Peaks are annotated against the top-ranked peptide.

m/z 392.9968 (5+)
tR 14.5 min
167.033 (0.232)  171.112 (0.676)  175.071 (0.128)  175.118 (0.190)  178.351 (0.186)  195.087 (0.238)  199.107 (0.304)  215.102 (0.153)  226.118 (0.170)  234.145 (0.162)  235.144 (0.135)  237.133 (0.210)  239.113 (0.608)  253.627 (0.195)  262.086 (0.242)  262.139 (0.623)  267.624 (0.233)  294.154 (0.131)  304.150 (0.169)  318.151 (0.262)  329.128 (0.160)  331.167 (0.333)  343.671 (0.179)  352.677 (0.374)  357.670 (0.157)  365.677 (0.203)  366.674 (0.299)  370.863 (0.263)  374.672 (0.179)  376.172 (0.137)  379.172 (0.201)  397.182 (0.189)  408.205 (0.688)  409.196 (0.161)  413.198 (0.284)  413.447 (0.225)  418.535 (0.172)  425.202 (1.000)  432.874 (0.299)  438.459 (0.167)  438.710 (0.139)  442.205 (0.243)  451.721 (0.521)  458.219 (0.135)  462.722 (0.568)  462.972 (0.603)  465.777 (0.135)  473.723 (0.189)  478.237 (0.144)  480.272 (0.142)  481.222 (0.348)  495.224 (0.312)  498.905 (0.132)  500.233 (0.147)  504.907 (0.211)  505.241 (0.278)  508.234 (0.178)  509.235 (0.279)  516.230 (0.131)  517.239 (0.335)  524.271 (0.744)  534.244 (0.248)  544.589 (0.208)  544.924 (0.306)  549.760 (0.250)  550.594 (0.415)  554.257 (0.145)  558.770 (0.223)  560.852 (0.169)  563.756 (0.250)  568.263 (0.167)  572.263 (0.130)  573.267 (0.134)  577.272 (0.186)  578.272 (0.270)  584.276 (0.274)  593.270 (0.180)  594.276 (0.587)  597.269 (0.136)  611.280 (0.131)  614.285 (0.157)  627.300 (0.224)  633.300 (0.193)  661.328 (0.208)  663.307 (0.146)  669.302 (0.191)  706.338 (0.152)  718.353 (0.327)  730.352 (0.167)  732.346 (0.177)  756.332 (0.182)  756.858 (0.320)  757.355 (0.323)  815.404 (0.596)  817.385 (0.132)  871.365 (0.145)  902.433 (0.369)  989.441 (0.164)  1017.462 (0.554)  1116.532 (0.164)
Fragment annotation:
425.202  y(3)
524.271  y(4)
408.205  y(7) 2+
262.139  y(2)
815.404  y(7)
1017.462  y(9)
451.721  y(8) 2+
550.594  y(15) 3+
902.433  y(8)
331.167  y(5) 2+
718.353  y(6)
757.355  y(14) 2+ 13C
756.858  y(14) 2+
509.235  y(9) 2+
505.241  y(14) 3+ 13C
584.276  y(16) 3+
549.760  y(10)-H2O 2+
627.300  y(11) 2+
558.770  y(10) 2+
504.907  y(14) 3+
661.328  y(5)
379.172  SPGH internal
669.302  y(12)-NH3 2+
397.182  THTG internal
418.535  y(11) 3+
1116.532  y(10)
706.338  y(13) 2+
500.233  y(9)-H2O 2+
294.154  GHV internal
Top hit: IPTHTGTHVDSPGHVYDK (prob. 99%)
Molecular formula: C86H129N25O28 | Calculated mass: 1959.9439 Da | Bond coverage: 14 of 17

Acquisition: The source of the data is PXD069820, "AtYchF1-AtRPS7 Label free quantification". The biological material was derived from Arabidopsis thaliana. Conditions of this sample: material: whole seedlings; time: 11 days old. For digestion, trypsin was used. Fragmentation was carried out by HCD, with Orbitrap Fusion Lumos as the instrument.